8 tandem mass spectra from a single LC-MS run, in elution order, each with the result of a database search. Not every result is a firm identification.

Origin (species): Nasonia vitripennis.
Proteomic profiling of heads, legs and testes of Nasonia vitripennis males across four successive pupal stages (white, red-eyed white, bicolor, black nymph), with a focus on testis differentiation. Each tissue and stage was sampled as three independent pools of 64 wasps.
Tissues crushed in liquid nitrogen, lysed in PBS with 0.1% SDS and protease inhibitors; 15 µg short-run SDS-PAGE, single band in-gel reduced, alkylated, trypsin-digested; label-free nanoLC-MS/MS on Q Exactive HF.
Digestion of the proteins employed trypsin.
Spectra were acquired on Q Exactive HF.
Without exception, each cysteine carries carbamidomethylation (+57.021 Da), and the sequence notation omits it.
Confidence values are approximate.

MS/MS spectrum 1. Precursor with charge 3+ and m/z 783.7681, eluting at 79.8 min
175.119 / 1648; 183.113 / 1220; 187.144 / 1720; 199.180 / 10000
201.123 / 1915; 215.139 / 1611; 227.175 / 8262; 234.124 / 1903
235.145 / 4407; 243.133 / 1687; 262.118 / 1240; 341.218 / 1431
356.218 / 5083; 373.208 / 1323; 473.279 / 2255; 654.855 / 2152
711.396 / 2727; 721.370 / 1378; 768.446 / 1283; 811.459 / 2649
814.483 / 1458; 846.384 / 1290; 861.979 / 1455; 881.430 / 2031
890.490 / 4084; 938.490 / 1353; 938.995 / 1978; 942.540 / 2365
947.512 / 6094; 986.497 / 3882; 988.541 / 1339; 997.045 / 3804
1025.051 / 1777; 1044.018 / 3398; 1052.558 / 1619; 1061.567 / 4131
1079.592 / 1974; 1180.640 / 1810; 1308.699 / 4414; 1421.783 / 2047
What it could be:
1. LLEVNGTSILGATHQEAVNILR via the M+1 peak [0.99]
Theoretical neutral mass: 2347.2860 Da
Matched intensity: 72%
Bonds covered: 13 of 21
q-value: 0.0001
Fragment annotation:
175.119 / 1648 y1; 183.113 / 1220 int(SI-H2O); 187.144 / 1720 ?; 199.180 / 10000 a2
201.123 / 1915 int(SI); 215.139 / 1611 int(LE-CO); 227.175 / 8262 b2; 234.124 / 1903 ?
235.145 / 4407 ?; 243.133 / 1687 int(LE); 262.118 / 1240 ?; 341.218 / 1431 int(NIL)
356.218 / 5083 b3; 373.208 / 1323 ?; 473.279 / 2255 ?; 654.855 / 2152 y12 2+
711.396 / 2727 y13 2+; 721.370 / 1378 ?; 768.446 / 1283 ?; 811.459 / 2649 y15 2+
814.483 / 1458 y7; 846.384 / 1290 ?; 861.979 / 1455 y16 2+; 881.430 / 2031 ?
890.490 / 4084 y17 2+; 938.490 / 1353 ?; 938.995 / 1978 y18-NH3 2+; 942.540 / 2365 y8
947.512 / 6094 y18 2+; 986.497 / 3882 ?; 988.541 / 1339 ?; 997.045 / 3804 y19 2+
1025.051 / 1777 ?; 1044.018 / 3398 ?; 1052.558 / 1619 y20-H2O 2+; 1061.567 / 4131 y20 2+
1079.592 / 1974 y9; 1180.640 / 1810 y10; 1308.699 / 4414 y12; 1421.783 / 2047 y13

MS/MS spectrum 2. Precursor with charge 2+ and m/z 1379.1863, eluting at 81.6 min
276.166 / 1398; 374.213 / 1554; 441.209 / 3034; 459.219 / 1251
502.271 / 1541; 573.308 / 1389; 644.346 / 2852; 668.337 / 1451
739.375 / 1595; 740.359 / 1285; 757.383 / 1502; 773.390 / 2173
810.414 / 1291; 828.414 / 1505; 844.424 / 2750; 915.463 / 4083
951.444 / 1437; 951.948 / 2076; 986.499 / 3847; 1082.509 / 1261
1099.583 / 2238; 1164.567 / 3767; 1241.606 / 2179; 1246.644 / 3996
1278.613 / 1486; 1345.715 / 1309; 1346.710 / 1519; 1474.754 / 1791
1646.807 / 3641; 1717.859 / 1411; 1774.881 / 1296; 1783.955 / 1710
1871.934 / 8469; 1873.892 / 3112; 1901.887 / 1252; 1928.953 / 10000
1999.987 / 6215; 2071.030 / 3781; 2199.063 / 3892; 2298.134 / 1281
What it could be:
1. SNASVVGAAAGPGAGDEVFLAAAEAAQAQR via the M+1 peak [0.99]
Theoretical neutral mass: 2755.3525 Da
Matched intensity: 81%
Bonds covered: 21 of 29
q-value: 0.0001
Fragment annotation:
276.166 / 1398 ?; 374.213 / 1554 y3; 441.209 / 3034 b5-H2O; 459.219 / 1251 b5
502.271 / 1541 y4; 573.308 / 1389 y5; 644.346 / 2852 y6; 668.337 / 1451 b8-H2O
739.375 / 1595 b9-H2O; 740.359 / 1285 b9-NH3; 757.383 / 1502 b9; 773.390 / 2173 y7
810.414 / 1291 b10-H2O; 828.414 / 1505 b10; 844.424 / 2750 y8; 915.463 / 4083 y9
951.444 / 1437 ?; 951.948 / 2076 ?; 986.499 / 3847 y10; 1082.509 / 1261 ?
1099.583 / 2238 y11; 1164.567 / 3767 ?; 1241.606 / 2179 ?; 1246.644 / 3996 y12
1278.613 / 1486 ?; 1345.715 / 1309 y13; 1346.710 / 1519 y13 M+1; 1474.754 / 1791 y14
1646.807 / 3641 y16; 1717.859 / 1411 y17; 1774.881 / 1296 y18; 1783.955 / 1710 ?
1871.934 / 8469 y19; 1873.892 / 3112 ?; 1901.887 / 1252 ?; 1928.953 / 10000 y20
1999.987 / 6215 y21; 2071.030 / 3781 y22; 2199.063 / 3892 y24; 2298.134 / 1281 y25

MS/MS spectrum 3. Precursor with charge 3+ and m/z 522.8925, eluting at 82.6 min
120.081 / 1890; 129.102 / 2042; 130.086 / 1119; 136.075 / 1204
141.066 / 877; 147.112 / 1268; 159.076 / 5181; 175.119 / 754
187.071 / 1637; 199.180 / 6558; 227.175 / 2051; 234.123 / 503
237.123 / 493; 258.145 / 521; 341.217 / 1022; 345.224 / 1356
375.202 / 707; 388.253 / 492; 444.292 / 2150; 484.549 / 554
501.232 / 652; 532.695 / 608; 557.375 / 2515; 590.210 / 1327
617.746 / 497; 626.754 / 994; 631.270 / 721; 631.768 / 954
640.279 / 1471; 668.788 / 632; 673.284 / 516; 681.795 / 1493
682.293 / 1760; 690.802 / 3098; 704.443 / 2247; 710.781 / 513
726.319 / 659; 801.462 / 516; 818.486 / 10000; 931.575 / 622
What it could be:
1. DATYDAFLEDLQK, carrying a calcium ion in place of two protons (+37.947 Da) at an undetermined site [0.40]
Fragment annotation:
120.081 / 1890 immonium F; 129.102 / 2042 y1-H2O; 130.086 / 1119 y1-NH3; 136.075 / 1204 immonium Y
141.066 / 877 ?; 147.112 / 1268 y1; 159.076 / 5181 a2; 175.119 / 754 ?
187.071 / 1637 b2; 199.180 / 6558 ?; 227.175 / 2051 ?; 234.123 / 503 ?
237.123 / 493 ?; 258.145 / 521 y2-NH3; 341.217 / 1022 ?; 345.224 / 1356 ?
375.202 / 707 ?; 388.253 / 492 y3; 444.292 / 2150 ?; 484.549 / 554 y12 3+
501.232 / 652 ?; 532.695 / 608 ?; 557.375 / 2515 ?; 590.210 / 1327 ?
617.746 / 497 ?; 626.754 / 994 ?; 631.270 / 721 y10-H2O 2+; 631.768 / 954 y10-NH3 2+
640.279 / 1471 y10 2+; 668.788 / 632 ?; 673.284 / 516 ?; 681.795 / 1493 y11-H2O 2+
682.293 / 1760 y11-NH3 2+; 690.802 / 3098 y11 2+; 704.443 / 2247 ?; 710.781 / 513 ?
726.319 / 659 y12 2+; 801.462 / 516 ?; 818.486 / 10000 ?; 931.575 / 622 ?

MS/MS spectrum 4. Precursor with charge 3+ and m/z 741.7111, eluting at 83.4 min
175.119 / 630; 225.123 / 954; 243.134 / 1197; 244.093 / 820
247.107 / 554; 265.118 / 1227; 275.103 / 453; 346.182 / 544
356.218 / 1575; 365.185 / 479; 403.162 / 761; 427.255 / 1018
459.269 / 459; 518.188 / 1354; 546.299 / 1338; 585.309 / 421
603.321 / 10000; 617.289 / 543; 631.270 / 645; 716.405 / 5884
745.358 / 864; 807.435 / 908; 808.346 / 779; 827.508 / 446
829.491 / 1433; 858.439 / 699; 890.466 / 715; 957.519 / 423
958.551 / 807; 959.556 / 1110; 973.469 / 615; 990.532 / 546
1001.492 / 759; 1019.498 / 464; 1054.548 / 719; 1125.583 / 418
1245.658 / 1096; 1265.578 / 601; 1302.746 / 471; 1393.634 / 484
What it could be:
1. EYQDLKLEMDQLIGSINGR via the M+1 peak [0.99]
Theoretical neutral mass: 2221.1049 Da
Matched intensity: 71%
Bonds covered: 10 of 18
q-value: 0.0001
Fragment annotation:
175.119 / 630 y1; 225.123 / 954 int(LE-H2O); 243.134 / 1197 int(LE); 244.093 / 820 int(QD)
247.107 / 554 ?; 265.118 / 1227 a2; 275.103 / 453 b2-H2O; 346.182 / 544 y3
356.218 / 1575 ?; 365.185 / 479 ?; 403.162 / 761 b3-H2O; 427.255 / 1018 ?
459.269 / 459 y4; 518.188 / 1354 b4-H2O; 546.299 / 1338 y5; 585.309 / 421 y6-H2O
603.321 / 10000 y6; 617.289 / 543 ?; 631.270 / 645 b5-H2O; 716.405 / 5884 y7
745.358 / 864 b12-NH3 2+; 807.435 / 908 ?; 808.346 / 779 ?; 827.508 / 446 ?
829.491 / 1433 y8; 858.439 / 699 ?; 890.466 / 715 b7; 957.519 / 423 ?
958.551 / 807 ?; 959.556 / 1110 ?; 973.469 / 615 ?; 990.532 / 546 ?
1001.492 / 759 b8-H2O; 1019.498 / 464 b8; 1054.548 / 719 ?; 1125.583 / 418 ?
1245.658 / 1096 ?; 1265.578 / 601 b10; 1302.746 / 471 ?; 1393.634 / 484 b11

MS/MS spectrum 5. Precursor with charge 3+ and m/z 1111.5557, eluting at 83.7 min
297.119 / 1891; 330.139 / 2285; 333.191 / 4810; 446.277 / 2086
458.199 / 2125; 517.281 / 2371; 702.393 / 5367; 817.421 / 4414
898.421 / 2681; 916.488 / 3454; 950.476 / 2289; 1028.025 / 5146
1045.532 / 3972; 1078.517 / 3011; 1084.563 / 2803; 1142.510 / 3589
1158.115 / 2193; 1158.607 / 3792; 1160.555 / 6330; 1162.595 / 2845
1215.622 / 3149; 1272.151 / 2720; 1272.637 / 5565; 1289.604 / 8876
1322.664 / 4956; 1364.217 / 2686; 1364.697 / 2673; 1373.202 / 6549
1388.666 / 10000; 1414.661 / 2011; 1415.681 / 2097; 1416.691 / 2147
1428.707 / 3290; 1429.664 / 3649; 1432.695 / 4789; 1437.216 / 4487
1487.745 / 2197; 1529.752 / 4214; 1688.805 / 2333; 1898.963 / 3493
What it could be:
1. GSQGQQTTNNFLRPLSNVVEDEVDQQLWK via the M+2 peak [0.99]
Theoretical neutral mass: 3329.6276 Da
Matched intensity: 79%
Bonds covered: 21 of 28
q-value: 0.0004
Fragment annotation:
297.119 / 1891 ?; 330.139 / 2285 b4; 333.191 / 4810 y2; 446.277 / 2086 y3
458.199 / 2125 b5; 517.281 / 2371 ?; 702.393 / 5367 y5; 817.421 / 4414 y6
898.421 / 2681 ?; 916.488 / 3454 y7; 950.476 / 2289 ?; 1028.025 / 5146 y17 2+
1045.532 / 3972 y8; 1078.517 / 3011 ?; 1084.563 / 2803 y18 2+; 1142.510 / 3589 ?
1158.115 / 2193 y19 2+; 1158.607 / 3792 y19 2+ M+1; 1160.555 / 6330 y9; 1162.595 / 2845 ?
1215.622 / 3149 ?; 1272.151 / 2720 y21 2+; 1272.637 / 5565 ?; 1289.604 / 8876 y10
1322.664 / 4956 y22 2+; 1364.217 / 2686 y23-H2O 2+; 1364.697 / 2673 y23-NH3 2+; 1373.202 / 6549 y23 2+
1388.666 / 10000 y11; 1414.661 / 2011 b13-H2O; 1415.681 / 2097 b13-NH3; 1416.691 / 2147 b13-NH3 M+1
1428.707 / 3290 y24-NH3 2+; 1429.664 / 3649 ?; 1432.695 / 4789 b13; 1437.216 / 4487 y24 2+
1487.745 / 2197 y12; 1529.752 / 4214 b14; 1688.805 / 2333 y14; 1898.963 / 3493 y16

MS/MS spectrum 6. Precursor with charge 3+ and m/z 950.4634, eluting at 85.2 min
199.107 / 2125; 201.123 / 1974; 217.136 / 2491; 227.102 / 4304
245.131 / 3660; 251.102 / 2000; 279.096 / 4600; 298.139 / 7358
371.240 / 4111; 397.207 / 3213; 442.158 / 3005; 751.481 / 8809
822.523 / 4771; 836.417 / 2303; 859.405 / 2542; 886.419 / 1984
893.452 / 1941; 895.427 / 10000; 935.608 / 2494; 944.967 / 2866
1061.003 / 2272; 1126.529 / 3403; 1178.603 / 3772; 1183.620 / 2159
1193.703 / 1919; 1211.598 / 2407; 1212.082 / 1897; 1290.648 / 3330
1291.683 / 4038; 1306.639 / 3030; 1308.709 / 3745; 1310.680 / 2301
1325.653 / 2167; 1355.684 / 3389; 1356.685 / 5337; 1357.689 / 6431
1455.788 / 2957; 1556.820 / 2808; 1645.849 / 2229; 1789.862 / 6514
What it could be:
1. SLPEAVMTMVPEAWQNDLTMATEKR via the M+1 peak [0.90]
Theoretical neutral mass: 2847.3605 Da
Matched intensity: 36%
Bonds covered: 9 of 24
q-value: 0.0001
Fragment annotation:
199.107 / 2125 ?; 201.123 / 1974 b2; 217.136 / 2491 ?; 227.102 / 4304 ?
245.131 / 3660 ?; 251.102 / 2000 ?; 279.096 / 4600 ?; 298.139 / 7358 int(PEA)
371.240 / 4111 ?; 397.207 / 3213 int(PEAV); 442.158 / 3005 ?; 751.481 / 8809 ?
822.523 / 4771 ?; 836.417 / 2303 y7; 859.405 / 2542 ?; 886.419 / 1984 y15-H2O 2+
893.452 / 1941 ?; 895.427 / 10000 y15 2+; 935.608 / 2494 ?; 944.967 / 2866 y16 2+
1061.003 / 2272 y18 2+; 1126.529 / 3403 y19 2+; 1178.603 / 3772 y10; 1183.620 / 2159 ?
1193.703 / 1919 ?; 1211.598 / 2407 y21 2+; 1212.082 / 1897 ?; 1290.648 / 3330 ?
1291.683 / 4038 ?; 1306.639 / 3030 y11; 1308.709 / 3745 ?; 1310.680 / 2301 ?
1325.653 / 2167 ?; 1355.684 / 3389 ?; 1356.685 / 5337 ?; 1357.689 / 6431 ?
1455.788 / 2957 ?; 1556.820 / 2808 ?; 1645.849 / 2229 ?; 1789.862 / 6514 y15

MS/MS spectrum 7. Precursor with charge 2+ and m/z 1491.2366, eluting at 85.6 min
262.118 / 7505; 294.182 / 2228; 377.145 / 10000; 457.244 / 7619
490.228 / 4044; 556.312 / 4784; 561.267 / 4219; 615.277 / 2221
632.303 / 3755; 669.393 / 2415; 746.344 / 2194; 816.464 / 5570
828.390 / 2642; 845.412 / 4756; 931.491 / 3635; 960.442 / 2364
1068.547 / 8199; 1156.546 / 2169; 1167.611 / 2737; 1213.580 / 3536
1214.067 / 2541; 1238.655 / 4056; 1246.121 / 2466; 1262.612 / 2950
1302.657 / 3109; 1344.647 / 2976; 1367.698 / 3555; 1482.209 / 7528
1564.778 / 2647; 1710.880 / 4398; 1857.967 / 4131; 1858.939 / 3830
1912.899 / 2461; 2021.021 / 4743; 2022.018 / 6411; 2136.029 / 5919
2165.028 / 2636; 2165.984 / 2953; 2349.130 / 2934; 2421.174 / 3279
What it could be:
1. NFDIAANVDYFTNKEAVHDFLVYFK via the M+1 peak [0.99]
Theoretical neutral mass: 2979.4443 Da
Matched intensity: 85%
Bonds covered: 20 of 24
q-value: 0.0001
Fragment annotation:
262.118 / 7505 b2; 294.182 / 2228 y2; 377.145 / 10000 b3; 457.244 / 7619 y3
490.228 / 4044 b4; 556.312 / 4784 y4; 561.267 / 4219 b5; 615.277 / 2221 b6-NH3
632.303 / 3755 b6; 669.393 / 2415 y5; 746.344 / 2194 b7; 816.464 / 5570 y6
828.390 / 2642 b8-NH3; 845.412 / 4756 b8; 931.491 / 3635 y7; 960.442 / 2364 b9
1068.547 / 8199 y8; 1156.546 / 2169 b20 2+; 1167.611 / 2737 y9; 1213.580 / 3536 ?
1214.067 / 2541 ?; 1238.655 / 4056 y10; 1246.121 / 2466 y21 2+; 1262.612 / 2950 b22 2+
1302.657 / 3109 y22 2+; 1344.647 / 2976 ?; 1367.698 / 3555 y11; 1482.209 / 7528 p-NH3 2+
1564.778 / 2647 ?; 1710.880 / 4398 y14; 1857.967 / 4131 y15; 1858.939 / 3830 ?
1912.899 / 2461 b17; 2021.021 / 4743 y16; 2022.018 / 6411 y16 M+1; 2136.029 / 5919 y17
2165.028 / 2636 ?; 2165.984 / 2953 ?; 2349.130 / 2934 y19; 2421.174 / 3279 ?

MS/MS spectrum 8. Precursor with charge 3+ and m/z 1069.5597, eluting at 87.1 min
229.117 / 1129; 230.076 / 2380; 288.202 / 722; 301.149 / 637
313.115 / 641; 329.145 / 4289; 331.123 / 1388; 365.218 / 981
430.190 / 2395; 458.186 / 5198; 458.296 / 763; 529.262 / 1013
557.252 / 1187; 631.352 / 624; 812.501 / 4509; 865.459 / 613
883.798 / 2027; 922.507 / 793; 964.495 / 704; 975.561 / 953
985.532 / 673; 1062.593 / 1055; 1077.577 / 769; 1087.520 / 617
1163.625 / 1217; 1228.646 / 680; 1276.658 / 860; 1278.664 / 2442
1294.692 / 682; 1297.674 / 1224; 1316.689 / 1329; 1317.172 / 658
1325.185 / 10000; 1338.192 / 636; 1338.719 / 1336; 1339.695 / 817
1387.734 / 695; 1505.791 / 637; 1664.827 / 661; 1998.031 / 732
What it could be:
1. NDVEVPPAVSSLGYLLEEEELYKQGLWK via the M+1 peak [0.90]
Theoretical neutral mass: 3204.6231 Da
Matched intensity: 56%
Bonds covered: 9 of 27
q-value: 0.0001
Fragment annotation:
229.117 / 1129 int(VE); 230.076 / 2380 b2; 288.202 / 722 ?; 301.149 / 637 a3
313.115 / 641 ?; 329.145 / 4289 b3; 331.123 / 1388 ?; 365.218 / 981 int(VPPA)
430.190 / 2395 a4; 458.186 / 5198 b4; 458.296 / 763 ?; 529.262 / 1013 a5
557.252 / 1187 b5; 631.352 / 624 y5; 812.501 / 4509 ?; 865.459 / 613 ?
883.798 / 2027 ?; 922.507 / 793 y7; 964.495 / 704 ?; 975.561 / 953 ?
985.532 / 673 ?; 1062.593 / 1055 ?; 1077.577 / 769 ?; 1087.520 / 617 ?
1163.625 / 1217 ?; 1228.646 / 680 ?; 1276.658 / 860 y22 2+; 1278.664 / 2442 ?
1294.692 / 682 ?; 1297.674 / 1224 ?; 1316.689 / 1329 y23-NH3 2+; 1317.172 / 658 ?
1325.185 / 10000 y23 2+; 1338.192 / 636 ?; 1338.719 / 1336 ?; 1339.695 / 817 ?
1387.734 / 695 ?; 1505.791 / 637 ?; 1664.827 / 661 y13; 1998.031 / 732 y16